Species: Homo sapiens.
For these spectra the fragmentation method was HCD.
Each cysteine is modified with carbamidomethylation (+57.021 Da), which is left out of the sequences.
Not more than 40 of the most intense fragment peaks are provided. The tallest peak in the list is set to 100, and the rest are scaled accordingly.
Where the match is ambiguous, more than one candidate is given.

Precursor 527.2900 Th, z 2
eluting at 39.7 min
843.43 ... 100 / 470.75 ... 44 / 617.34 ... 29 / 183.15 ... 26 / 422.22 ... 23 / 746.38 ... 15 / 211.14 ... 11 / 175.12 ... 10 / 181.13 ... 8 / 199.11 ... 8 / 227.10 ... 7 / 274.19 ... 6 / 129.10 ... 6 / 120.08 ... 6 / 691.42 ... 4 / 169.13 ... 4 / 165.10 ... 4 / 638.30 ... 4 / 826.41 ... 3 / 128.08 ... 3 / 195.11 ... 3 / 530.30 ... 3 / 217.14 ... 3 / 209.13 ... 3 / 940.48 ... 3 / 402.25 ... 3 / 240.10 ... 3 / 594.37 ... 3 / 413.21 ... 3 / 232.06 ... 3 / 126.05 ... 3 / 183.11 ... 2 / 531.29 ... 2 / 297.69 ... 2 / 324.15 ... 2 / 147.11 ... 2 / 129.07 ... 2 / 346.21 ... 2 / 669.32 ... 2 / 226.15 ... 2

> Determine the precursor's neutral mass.
Take the m/z, subtract 1.00728, multiply what remains by 2, and you get 1052.565 Da.

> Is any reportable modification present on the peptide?
No modifications to list.

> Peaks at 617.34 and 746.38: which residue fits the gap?
Difference 129.04, in line with glutamate (E) (residue mass 129.04).

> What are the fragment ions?
175.12 y1 +R, 274.19 y2 +V, 402.25 y3 +Q, 530.30 y4 +Q, 617.34 y5 +S, 746.38 y6 +E, 843.43 y7 +P, 422.22 y7^2, 940.48 y8 +P, 470.75 y8^2, 211.14 b2 +LP, 826.41 y7-17, 413.21 y7-18^2, 183.15 a2, 195.11 PP internal, 199.11 PE-28 internal, 227.10 PE internal, 324.15 PPE internal, 669.32 PESQQV internal

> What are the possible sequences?
LPPESQQVR [99%]